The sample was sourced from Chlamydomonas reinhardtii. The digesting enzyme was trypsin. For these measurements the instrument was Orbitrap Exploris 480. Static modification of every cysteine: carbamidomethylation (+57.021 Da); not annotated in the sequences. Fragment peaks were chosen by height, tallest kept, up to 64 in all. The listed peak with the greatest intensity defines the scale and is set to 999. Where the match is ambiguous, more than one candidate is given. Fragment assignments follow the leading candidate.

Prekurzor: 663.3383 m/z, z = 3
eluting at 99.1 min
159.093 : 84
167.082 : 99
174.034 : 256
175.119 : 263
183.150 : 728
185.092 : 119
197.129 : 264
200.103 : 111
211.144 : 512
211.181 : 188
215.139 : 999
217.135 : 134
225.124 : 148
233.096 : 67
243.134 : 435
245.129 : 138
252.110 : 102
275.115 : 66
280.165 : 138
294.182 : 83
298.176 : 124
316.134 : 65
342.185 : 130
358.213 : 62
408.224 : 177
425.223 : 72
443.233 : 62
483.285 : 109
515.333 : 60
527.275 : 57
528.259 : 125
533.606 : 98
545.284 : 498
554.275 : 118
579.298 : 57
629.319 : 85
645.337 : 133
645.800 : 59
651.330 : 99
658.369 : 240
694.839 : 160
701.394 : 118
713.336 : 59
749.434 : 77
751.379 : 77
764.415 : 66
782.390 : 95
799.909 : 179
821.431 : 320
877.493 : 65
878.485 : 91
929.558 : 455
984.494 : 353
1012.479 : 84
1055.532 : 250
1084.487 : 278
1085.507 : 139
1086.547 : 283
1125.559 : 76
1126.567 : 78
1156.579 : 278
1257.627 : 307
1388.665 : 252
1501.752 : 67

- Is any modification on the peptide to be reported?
  No modifications to list.

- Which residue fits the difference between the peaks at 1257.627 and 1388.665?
  For a gap of 131.038, the match is methionine (M), with residue mass 131.040.

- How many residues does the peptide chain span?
  Peptide length = 16 residues.

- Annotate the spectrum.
  183.150 (int PL-28) | 211.144 (int PL) | 215.139 (a2) | 217.135 (int FP-28) | 225.124 (b2-18) | 233.096 (int MT) | 243.134 (b2) | 245.129 (int FP) | 252.110 (int HN) | 294.182 (y2) | 342.185 (int PLM) | 358.213 (int LFP) | 408.224 (y3) | 443.233 (int PLMT) | 527.275 (y4-18) | 528.259 (int YIHN) | 533.606 (y13^3+) | 545.284 (y4) | 629.319 (y10^2+) | 658.369 (y5) | 694.839 (y11^2+) | 751.379 (y12^2+) | 799.909 (y13^2+) | 821.431 (y6) | 984.494 (y7) | 1055.532 (y8) | 1156.579 (y9) | 1257.627 (y10) | 1388.665 (y11) | 1501.752 (y12)

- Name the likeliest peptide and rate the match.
  ELFPLMTTAYYIHNFK (prob. 99%)